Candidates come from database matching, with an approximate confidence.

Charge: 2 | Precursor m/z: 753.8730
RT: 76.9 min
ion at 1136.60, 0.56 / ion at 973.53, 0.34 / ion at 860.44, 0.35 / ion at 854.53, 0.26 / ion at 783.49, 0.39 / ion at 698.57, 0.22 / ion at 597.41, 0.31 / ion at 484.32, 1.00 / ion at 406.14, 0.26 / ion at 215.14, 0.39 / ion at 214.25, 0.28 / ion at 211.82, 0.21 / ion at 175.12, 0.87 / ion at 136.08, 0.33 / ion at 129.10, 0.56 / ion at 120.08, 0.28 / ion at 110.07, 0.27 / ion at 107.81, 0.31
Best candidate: EFM[Oxidation]DNAWLPIVR [fairly high, 90%]
Elemental formula: C69H103N17O19S; Monoisotopic mass: 1505.7337 Da; Share of listed intensity explained: 47%; Cleavages seen: 5 of 11; Protein's organism: Aspergillus brasiliensis; Neutral mass: 1505.731 Da; Stretches of unproven order: E1-N5, P9-V11
Assignments:
ion at 1136.60, 0.56 "n/a" / ion at 973.53, 0.34 "n/a" / ion at 860.44, 0.35 "n/a" / ion at 854.53, 0.26 "y7" / ion at 783.49, 0.39 "y6" / ion at 698.57, 0.22 "n/a" / ion at 597.41, 0.31 "y5" / ion at 484.32, 1.00 "y4" / ion at 406.14, 0.26 "b3-18" / ion at 215.14, 0.39 "n/a" / ion at 214.25, 0.28 "n/a" / ion at 211.82, 0.21 "n/a" / ion at 175.12, 0.87 "y1" / ion at 136.08, 0.33 "n/a" / ion at 129.10, 0.56 "n/a" / ion at 120.08, 0.28 "immonium F" / ion at 110.07, 0.27 "n/a" / ion at 107.81, 0.31 "n/a"

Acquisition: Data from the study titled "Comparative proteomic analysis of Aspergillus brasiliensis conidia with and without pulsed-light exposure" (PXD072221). Organism: Aspergillus brasiliensis CBS 101740. The sample: strain: CBS 101740; material: conidia; treatment: untreated control; dose: 0 J/cm2. Cleaved with trypsin. Instrument used: Q Exactive HF.